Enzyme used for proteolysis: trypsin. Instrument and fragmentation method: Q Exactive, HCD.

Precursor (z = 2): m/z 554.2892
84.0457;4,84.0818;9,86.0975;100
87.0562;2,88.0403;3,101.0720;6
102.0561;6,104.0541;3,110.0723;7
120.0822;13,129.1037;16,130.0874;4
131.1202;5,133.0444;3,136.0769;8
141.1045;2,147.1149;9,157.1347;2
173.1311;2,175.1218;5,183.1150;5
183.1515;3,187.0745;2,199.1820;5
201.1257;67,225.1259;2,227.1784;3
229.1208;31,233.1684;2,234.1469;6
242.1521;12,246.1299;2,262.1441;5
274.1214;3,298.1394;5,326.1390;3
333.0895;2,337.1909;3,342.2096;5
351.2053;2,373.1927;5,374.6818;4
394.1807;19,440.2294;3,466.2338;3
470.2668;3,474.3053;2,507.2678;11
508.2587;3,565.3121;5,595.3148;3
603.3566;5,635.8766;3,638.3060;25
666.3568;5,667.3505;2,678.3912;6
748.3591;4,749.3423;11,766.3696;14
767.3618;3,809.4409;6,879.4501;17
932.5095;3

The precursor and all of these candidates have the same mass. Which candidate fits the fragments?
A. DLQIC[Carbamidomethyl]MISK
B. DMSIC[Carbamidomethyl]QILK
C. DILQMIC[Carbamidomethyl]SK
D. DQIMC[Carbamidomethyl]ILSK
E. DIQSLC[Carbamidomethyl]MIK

Select C (DILQMIC[Carbamidomethyl]SK). In terms of matched b and y ions, the counts are 7 for A, 1 for B, 10 for C, 2 for D and 4 for E.

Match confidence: 99%
Ion assignments: immonium Q-NH3 = 84.0457, immonium K-NH3 = 84.0818, immonium L/I = 86.0975, a1 = 88.0403, immonium Q = 101.0720, immonium M = 104.0541, y1-H2O = 129.1037, y1-NH3 = 130.0874, immonium C(cam) = 133.0444, y1 = 147.1149, int IL-CO = 199.1820, a2 = 201.1257, int IL = 227.1784, b2 = 229.1208, y2 = 234.1469, int LQ = 242.1521, b3 = 342.2096, int LQM = 373.1927, y6-H2O^2+ = 374.6818, y3 = 394.1807, y7^2+ = 440.2294, b4 = 470.2668, y4 = 507.2678, y5 = 638.3060, y6-H2O = 748.3591, y6-NH3 = 749.3423, y6 = 766.3696, y7 = 879.4501